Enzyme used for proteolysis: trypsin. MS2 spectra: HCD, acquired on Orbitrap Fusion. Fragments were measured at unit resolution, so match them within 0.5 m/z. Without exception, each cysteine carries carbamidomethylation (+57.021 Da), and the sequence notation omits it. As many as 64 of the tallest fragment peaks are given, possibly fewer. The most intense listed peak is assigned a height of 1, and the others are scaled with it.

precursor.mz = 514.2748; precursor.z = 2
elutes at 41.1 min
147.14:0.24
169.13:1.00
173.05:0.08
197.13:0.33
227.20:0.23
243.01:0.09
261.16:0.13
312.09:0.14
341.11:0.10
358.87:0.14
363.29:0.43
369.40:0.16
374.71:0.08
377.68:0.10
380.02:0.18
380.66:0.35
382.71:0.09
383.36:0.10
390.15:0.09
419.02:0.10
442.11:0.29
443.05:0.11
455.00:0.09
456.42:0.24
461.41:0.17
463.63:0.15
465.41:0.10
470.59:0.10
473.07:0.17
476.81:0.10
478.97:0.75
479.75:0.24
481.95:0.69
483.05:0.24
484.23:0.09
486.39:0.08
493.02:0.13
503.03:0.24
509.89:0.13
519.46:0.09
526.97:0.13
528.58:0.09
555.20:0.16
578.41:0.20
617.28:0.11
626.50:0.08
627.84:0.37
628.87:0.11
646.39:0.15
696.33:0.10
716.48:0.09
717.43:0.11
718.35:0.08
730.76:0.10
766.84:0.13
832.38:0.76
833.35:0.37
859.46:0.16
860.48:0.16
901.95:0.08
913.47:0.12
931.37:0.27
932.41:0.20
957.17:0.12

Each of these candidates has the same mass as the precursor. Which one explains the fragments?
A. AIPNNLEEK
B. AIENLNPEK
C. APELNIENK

Best fit: C

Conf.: 0.99
Fragment assignments: y1 (147.14); y2 (261.16); y3 (390.15); y5 (617.28); y7 (859.46); y8++ (478.97); b2 (169.13); y4-NH3 (486.39)